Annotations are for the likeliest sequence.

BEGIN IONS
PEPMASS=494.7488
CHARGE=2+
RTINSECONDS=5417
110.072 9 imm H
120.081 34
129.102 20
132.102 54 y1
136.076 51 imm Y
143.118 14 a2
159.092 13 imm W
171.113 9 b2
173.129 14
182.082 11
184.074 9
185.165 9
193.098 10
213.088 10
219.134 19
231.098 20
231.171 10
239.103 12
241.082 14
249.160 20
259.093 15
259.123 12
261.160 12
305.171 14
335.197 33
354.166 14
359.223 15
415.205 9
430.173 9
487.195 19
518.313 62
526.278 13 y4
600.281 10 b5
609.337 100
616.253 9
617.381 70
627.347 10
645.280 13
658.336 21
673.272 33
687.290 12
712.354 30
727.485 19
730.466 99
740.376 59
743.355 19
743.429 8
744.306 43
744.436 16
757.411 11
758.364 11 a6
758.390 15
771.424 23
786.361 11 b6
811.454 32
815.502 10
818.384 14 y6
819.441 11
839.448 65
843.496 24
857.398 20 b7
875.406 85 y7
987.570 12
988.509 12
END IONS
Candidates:
1) LGYEHWAL: medium
2) IGYEHWAI: very low
The I/L forms fit the peaks equally well.
Neutral mass: 987.483 Da

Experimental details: Sample species: Homo sapiens. Sample conditions: material: primary tumor tissue (colon); clinical group: colorectal adenocarcinoma; extract: HLA class I peptides (W6/32 immunoprecipitation). Data were acquired on peptides that had not been treated with a protease. The mass spectrometer used for acquisition was Orbitrap Ascend.